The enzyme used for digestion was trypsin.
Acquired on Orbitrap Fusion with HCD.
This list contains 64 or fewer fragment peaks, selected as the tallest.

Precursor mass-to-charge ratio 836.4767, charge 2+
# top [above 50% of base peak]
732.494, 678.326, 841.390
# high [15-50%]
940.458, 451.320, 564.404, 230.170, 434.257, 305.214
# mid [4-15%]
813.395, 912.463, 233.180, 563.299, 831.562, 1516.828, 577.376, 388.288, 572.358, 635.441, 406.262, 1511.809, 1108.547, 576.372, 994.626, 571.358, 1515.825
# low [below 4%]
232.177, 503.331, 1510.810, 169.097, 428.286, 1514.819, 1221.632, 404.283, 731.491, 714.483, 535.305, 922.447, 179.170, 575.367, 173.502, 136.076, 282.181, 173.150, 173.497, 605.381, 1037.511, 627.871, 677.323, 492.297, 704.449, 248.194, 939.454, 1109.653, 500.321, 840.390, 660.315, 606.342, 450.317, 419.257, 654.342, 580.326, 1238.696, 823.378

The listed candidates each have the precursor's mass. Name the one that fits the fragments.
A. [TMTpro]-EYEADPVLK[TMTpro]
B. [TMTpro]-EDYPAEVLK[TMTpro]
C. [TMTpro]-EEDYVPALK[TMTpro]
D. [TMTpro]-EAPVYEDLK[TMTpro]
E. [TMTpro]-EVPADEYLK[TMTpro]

[TMTpro]-EEDYVPALK[TMTpro], candidate C. Counting the matched b and y ions gives 6 for A, 6 for B, 16 for C, 6 for D and 6 for E.

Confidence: very strong, 99%
Interpreted peaks:
136.076  immonium Y
169.097  int(PA)
282.181  int(PAL)
305.214  tag ion
406.262  a1
434.257  b1
451.320  y1
535.305  a2
563.299  b2
564.404  y2
635.441  y3
660.315  b3-18
678.326  b3
714.483  y4-18
732.494  y4
813.395  a4
823.378  b4-18
831.562  y5
841.390  b4
912.463  a5
922.447  b5-18
940.458  b5
994.626  y6
1037.511  b6
1108.547  b7
1109.653  y7
1221.632  b8
1238.696  y8